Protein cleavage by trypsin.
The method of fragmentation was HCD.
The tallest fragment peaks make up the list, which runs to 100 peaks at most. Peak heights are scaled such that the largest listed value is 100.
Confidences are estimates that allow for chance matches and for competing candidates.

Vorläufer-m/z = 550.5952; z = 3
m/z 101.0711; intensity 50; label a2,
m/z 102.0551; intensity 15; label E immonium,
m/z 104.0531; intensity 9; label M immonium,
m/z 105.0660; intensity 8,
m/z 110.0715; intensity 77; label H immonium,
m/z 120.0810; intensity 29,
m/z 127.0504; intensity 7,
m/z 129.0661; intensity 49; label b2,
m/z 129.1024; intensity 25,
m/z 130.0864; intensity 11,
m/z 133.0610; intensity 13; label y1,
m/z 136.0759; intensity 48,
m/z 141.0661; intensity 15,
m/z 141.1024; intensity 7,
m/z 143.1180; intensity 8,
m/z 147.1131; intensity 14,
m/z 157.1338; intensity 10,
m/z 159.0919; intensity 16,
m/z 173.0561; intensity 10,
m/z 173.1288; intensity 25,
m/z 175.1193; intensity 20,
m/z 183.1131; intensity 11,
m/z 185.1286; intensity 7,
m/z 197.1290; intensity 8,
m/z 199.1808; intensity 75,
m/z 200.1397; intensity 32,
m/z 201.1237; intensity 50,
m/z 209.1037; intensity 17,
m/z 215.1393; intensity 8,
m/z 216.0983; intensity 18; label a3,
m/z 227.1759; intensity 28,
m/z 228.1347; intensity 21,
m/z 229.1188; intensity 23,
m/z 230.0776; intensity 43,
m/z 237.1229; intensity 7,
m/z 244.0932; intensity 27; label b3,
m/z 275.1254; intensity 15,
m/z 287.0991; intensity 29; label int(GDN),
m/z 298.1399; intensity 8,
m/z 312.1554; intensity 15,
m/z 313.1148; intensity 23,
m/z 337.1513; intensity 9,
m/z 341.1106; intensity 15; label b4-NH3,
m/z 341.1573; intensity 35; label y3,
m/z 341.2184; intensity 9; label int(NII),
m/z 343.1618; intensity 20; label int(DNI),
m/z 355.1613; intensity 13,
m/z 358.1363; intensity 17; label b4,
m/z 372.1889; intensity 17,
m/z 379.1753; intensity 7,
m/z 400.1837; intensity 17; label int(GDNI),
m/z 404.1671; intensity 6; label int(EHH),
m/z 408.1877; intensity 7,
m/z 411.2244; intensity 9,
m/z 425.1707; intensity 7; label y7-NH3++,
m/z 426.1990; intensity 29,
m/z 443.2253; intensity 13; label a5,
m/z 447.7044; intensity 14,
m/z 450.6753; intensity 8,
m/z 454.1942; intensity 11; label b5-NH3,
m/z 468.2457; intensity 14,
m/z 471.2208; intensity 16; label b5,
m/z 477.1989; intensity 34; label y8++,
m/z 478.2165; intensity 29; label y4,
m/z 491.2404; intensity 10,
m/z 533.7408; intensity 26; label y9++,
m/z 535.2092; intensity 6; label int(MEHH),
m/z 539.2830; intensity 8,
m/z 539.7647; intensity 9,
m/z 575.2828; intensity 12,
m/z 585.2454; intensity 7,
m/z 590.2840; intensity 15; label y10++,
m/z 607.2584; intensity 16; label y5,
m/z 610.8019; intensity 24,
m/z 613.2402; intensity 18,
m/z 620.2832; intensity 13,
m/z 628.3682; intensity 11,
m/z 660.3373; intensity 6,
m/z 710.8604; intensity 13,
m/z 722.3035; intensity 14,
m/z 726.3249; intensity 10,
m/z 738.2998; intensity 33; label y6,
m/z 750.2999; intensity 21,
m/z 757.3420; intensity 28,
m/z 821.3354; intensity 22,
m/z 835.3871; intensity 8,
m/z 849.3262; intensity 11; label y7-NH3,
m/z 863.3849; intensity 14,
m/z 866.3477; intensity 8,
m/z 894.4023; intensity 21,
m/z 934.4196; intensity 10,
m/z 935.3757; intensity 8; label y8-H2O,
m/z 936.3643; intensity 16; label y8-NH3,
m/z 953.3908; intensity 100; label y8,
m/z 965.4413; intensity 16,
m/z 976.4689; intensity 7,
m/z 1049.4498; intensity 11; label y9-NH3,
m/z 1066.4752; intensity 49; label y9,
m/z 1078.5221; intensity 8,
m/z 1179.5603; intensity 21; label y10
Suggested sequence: AGDNIIISQMEHHAN
Confidence in the match: 99%
Modifications: none; Molecular formula: C68H108N22O24S; Calculated mass: 1648.7628 Da; Matched intensity: 43%; Bonds covered: 11 of 14; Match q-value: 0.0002; Residues whose order the peaks leave open: A1-G2, S8-Q9, H13-A14